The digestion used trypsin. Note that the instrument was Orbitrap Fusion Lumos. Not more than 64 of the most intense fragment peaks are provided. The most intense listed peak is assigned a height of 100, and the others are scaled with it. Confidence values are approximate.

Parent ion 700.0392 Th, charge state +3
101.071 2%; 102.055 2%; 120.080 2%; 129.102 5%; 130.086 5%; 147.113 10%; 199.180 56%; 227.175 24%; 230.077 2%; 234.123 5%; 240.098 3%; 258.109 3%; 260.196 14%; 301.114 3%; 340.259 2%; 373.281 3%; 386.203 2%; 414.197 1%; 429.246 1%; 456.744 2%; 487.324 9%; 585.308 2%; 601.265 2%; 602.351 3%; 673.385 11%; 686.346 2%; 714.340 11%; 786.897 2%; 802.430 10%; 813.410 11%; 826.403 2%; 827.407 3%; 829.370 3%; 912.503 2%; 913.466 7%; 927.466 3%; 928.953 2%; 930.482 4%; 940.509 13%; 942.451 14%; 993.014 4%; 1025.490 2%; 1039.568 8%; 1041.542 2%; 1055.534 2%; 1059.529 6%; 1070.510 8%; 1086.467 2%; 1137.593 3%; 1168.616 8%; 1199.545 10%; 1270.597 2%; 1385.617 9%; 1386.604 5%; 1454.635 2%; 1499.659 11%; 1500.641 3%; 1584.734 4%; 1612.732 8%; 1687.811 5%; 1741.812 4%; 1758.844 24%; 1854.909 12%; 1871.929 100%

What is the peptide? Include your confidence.
* LILADREEVEQEADNILK - confident, 99%

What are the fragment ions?
147.113 [y1], 260.196 [y2], 373.281 [y3], 487.324 [y4], 602.351 [y5], 673.385 [y6], 802.430 [y7], 930.482 [y8], 1059.529 [y9], 786.897 [y13 2+], 1687.811 [y14], 1758.844 [y15], 1871.929 [y16], 993.014 [y17 2+], 227.175 [b2], 340.259 [b3], 940.509 [b8], 1039.568 [b9], 1168.616 [b10], 129.102 [y1-H2O], 130.086 [y1-NH3], 913.466 [y8-NH3], 456.744 [y8-H2O 2+], 1741.812 [y15-NH3], 1854.909 [y16-NH3], 927.466 [y16-H2O 2+], 199.180 [a2], 230.077 [internal DN], 240.098 [internal EQ-H2O], 258.109 [internal EQ], 301.114 [internal ADN], 414.197 [internal ADNI], 101.071 [imm Q], 102.055 [imm E]

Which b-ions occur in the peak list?
b2, b3, b8, b9 and b10.

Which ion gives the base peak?
The peak at m/z 1871.929 is the ion y16, which here means the last 16 residues (LADREEVEQEADNILK), charge 1+.

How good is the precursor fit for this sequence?
+0.2 ppm, based on a calculated m/z of 700.0391.

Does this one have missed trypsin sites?
Total missed: 1 (after R6).